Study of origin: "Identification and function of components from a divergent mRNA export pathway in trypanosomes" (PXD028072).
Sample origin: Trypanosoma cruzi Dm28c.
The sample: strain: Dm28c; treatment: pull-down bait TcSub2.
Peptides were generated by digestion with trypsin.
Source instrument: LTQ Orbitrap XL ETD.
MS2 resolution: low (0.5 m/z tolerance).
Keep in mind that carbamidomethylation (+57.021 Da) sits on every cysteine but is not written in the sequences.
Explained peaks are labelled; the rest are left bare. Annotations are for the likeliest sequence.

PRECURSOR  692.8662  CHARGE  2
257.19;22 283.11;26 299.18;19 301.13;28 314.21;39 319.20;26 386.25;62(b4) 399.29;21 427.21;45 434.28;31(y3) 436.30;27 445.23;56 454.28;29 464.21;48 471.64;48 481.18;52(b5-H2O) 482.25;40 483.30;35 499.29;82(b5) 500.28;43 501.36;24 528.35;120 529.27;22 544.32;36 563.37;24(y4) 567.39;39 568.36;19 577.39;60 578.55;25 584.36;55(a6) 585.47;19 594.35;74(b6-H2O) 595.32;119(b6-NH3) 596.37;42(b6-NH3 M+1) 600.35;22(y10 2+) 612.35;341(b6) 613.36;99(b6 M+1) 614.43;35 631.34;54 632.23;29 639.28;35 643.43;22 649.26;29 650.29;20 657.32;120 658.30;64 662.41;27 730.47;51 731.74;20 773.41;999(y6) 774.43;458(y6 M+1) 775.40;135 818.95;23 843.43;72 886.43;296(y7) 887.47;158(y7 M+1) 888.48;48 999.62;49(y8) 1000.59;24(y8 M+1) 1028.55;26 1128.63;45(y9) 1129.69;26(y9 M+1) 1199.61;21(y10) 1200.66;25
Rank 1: GQAEILPLECVR [low] / GQAEIIPLECVR [low]